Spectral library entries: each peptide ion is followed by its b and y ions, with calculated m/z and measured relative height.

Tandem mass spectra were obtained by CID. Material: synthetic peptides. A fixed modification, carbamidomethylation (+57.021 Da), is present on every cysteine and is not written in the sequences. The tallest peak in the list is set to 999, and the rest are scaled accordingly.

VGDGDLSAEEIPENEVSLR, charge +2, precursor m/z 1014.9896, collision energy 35
375.2350 20 y3
444.1725 20 b5
474.3035 20 y4
557.2566 20 b6
603.3461 10 y5
644.2886 10 b7
657.8304 10 y11^2
715.3257 30 b8
717.3890 30 y6
844.3683 40 b9
846.4316 20 y7
850.9205 10 y15^2
879.4312 30 y16^2
936.9447 30 y17^2
943.4843 999 y8
965.4554 30 y18^2
973.4109 110 b10
1056.5684 160 y9
1086.4950 280 b11
1183.5477 10 b12
1185.6110 110 y10
1312.5903 30 b13
1314.6536 110 y11
1385.6907 70 y12
1472.7228 80 y13
1555.6758 10 b15
1585.8068 20 y14
1654.7443 20 b16
1854.8604 10 b18

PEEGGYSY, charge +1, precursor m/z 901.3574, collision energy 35
269.1132 20 y2
356.1452 430 b3
413.1667 160 b4
432.1765 20 y3
470.1881 100 b5
546.2195 60 y5
633.2515 999 b6
675.2620 350 y6
720.2835 649 b7
804.3046 50 y7

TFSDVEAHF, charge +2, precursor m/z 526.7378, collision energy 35
166.0863 70 y1
249.1234 320 b2
303.1452 30 y2
336.1554 30 b3
374.1823 40 y3
402.6798 20 y7^2
444.1983 200 b8^2
451.1823 40 b4
476.2140 40 y8^2
503.2249 140 y4
550.2507 30 b5
602.2933 80 y5
679.2933 30 b6
717.3203 70 y6
750.3304 30 b7
804.3522 999 y7
887.3893 90 b8

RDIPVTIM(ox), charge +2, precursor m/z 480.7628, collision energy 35
166.0532 370 y1
279.1373 230 y2
380.1850 190 y3
385.2194 210 b3
398.2398 40 b7^2
576.3062 170 y5
581.3406 320 b5
682.3882 320 b6
795.4723 999 b7

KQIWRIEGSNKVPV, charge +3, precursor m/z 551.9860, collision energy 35
215.1390 210 y2
314.2074 10 y3
477.7796 10 b7^2
606.8278 20 b10^2
643.3774 10 y6
670.8753 100 b11^2
699.3986 60 y12^2
700.3988 20 y7
712.4253 130 b5
720.4095 999 b12^2
763.4279 210 y13^2

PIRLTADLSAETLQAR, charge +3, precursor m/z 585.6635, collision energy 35
175.1190 100 y1
211.1441 117 b2
240.6683 33 b4^2
244.1530 133 y4^2
246.1561 216 y2
291.1921 33 b5^2
294.6768 17 y5^2
359.1981 117 y6^2
367.2452 100 b3
374.2146 749 y3
384.2242 416 b7^2
394.7167 133 y7^2
438.2327 183 y8^2
440.7662 400 b8^2
480.3293 166 b4
484.2822 716 b9^2
487.2987 716 y4
494.7747 466 y9^2
519.8007 782 b10^2
552.2882 166 y10^2
588.3464 33 y5
634.8459 916 b12^2
638.3306 100 y12^2
652.4141 166 b6
691.3879 516 b13^2
694.8726 117 y13^2
717.3890 999 y6
755.4172 516 b14^2
767.4410 266 b7
772.9232 150 y14^2
788.4261 300 y7
790.9358 183 b15^2
829.4652 117 y15^2
875.4581 233 y8
880.5251 266 b8
967.5571 200 b9
988.5422 83 y9
1038.5942 100 b10
1167.6368 17 b11

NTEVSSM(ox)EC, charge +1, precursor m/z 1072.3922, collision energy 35
308.0911 46 y2
455.1265 279 y3
531.2409 70 b5
542.1585 302 y4
629.1906 929 y5
728.2590 743 y6
765.3083 209 b7
857.3016 372 y7
894.3510 999 b8
958.3492 279 y8

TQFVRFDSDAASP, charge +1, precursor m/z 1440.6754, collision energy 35
632.3515 40 b5
779.4199 20 b6
894.4468 490 b7
981.4789 20 b8
1096.5059 999 b9
1167.5430 40 b10
1211.5691 30 y11
1238.5801 50 b11
1325.6121 130 b12

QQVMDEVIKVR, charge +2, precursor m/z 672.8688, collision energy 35
257.1244 250 b2
274.1874 291 y2
356.1928 166 b3
372.2423 125 y6^2
402.2823 666 y3
429.7558 250 y7^2
487.2333 125 b4
495.2761 208 y8^2
515.3664 666 y4
536.2788 125 b9^2
544.8102 416 y9^2
585.8130 500 b10^2
602.2603 250 b5
614.4348 624 y5
743.4774 999 y6
830.3713 208 b7
858.5043 708 y7
943.4553 166 b8
989.5448 666 y8
1071.5503 83 b9
1088.6133 791 y9
1170.6188 250 b10
1216.6719 125 y10

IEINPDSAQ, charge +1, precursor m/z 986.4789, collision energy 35
470.2609 60 b4
517.2253 999 y5
567.3137 20 b5
631.2682 440 y6
682.3406 110 b6
744.3522 180 y7
769.3727 160 b7
840.4098 999 b8

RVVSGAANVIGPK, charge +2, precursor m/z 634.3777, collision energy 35
244.1656 220 y2
256.1768 20 b2
301.1870 549 y3
321.1901 20 b7^2
355.2452 50 b3
378.2116 30 b8^2
385.2320 30 y8^2
413.7427 10 y9^2
414.2711 300 y4
427.7458 110 b9^2
442.2773 40 b4
484.2878 20 b10^2
499.2987 30 b5
506.7929 10 y11^2
513.3395 90 y5
556.3271 70 y12^2
561.3250 120 b12^2
570.3358 370 b6
627.3824 90 y6
641.3729 60 b7
698.4196 80 y7
755.4158 340 b8
769.4567 50 y8
826.4781 300 y9
854.4843 470 b9
913.5101 90 y10
967.5684 999 b10
1012.5786 80 y11
1024.5898 759 b11
1111.6470 120 y12
1121.6426 60 b12

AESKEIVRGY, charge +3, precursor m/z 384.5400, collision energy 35
182.0812 20 y1
201.0870 120 b2
239.1026 10 y2
247.6397 20 y4^2
304.1818 20 y5^2
329.6740 20 b6^2
395.2037 50 y3
457.2587 20 b8^2
476.2665 999 y8^2
485.7694 10 b9^2
494.2722 140 y4
540.7878 160 y9^2
545.2566 20 b5
607.3562 20 y5
658.3406 10 b6
736.3988 20 y6

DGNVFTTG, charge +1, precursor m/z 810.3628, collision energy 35
287.0986 105 b3
386.1670 279 b4
425.2031 383 y4
524.2715 70 y5
533.2354 859 b5
634.2831 999 b6
638.3144 23 y6
695.3359 93 y7
735.3308 976 b7